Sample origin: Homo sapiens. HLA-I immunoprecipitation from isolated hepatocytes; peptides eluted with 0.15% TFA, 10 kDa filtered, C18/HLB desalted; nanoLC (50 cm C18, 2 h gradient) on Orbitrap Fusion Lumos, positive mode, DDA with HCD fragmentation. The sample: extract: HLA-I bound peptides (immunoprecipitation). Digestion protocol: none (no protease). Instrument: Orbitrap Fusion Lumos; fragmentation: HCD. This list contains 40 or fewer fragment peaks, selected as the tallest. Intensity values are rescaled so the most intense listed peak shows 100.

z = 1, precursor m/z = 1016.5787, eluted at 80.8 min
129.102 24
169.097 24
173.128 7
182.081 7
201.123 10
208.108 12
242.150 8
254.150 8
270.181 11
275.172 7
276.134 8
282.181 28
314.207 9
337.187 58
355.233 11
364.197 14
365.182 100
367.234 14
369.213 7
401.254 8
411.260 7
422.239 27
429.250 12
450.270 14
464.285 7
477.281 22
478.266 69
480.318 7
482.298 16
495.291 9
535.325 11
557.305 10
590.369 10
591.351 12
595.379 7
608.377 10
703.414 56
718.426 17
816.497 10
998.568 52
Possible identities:
1. QPGVLIQVY - fairly high, 90%
Mods: none
Cleavages seen: 3 of 8
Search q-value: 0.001
Order not fixed by the main ion series: Q1-L5, Q7-V8
Annotation: 182.08 = y1, 242.15 = internal-IQ, 254.15 = internal-PGV, 270.18 = internal-GVL, 355.23 = internal-LIQ, 364.20 = b4-18, 365.18 = b4-17, 367.23 = internal-PGVL, 477.28 = b5-18, 478.27 = b5-17, 480.32 = internal-PGVLI, 495.29 = b5, 590.37 = b6-18, 591.35 = b6-17, 608.38 = b6, 718.43 = b7-18, 998.57 = precursor-18